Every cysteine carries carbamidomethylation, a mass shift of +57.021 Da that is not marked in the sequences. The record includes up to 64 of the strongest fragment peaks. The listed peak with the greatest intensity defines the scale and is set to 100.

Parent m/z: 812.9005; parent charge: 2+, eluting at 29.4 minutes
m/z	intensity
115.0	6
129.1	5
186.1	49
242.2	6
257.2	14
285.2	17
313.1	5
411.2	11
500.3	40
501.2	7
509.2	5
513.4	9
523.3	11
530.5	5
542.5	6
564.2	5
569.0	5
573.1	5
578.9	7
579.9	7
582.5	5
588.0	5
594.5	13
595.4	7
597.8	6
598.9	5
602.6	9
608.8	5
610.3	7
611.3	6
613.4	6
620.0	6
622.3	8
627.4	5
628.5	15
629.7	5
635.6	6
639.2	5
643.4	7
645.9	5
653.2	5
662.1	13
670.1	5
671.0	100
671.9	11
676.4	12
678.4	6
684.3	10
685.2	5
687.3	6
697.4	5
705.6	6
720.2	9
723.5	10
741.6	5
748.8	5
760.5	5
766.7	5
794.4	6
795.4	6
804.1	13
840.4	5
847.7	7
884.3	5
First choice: [Carbamyl]-AAVPSGASTGAHEAVEK
Reliability: more likely than not, 80%
Lower-ranked matches: other [less likely, 20%]
Precursor neutral mass: 1623.786 Da
Peak annotations: 115.0: b1 | 129.1: y1-H2O | 186.1: b2 | 257.2: a3 | 285.2: b3 | 622.3: y13 2+ | 662.1: y14-H2O 2+ | 671.0: y14 2+ | 684.3: b8 | 685.2: b8 isotope | 720.2: y15 2+ | 804.1: precursor-H2O 2+ | 840.4: y8

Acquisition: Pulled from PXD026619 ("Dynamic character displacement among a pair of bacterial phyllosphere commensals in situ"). Species in the dataset: Rhizobium sp. Leaf68 and Sphingomonas sp. Leaf257. The digestion used trypsin. Spectra from Orbitrap Fusion, fragmentation method HCD. MS2 resolution: low (0.5 m/z tolerance).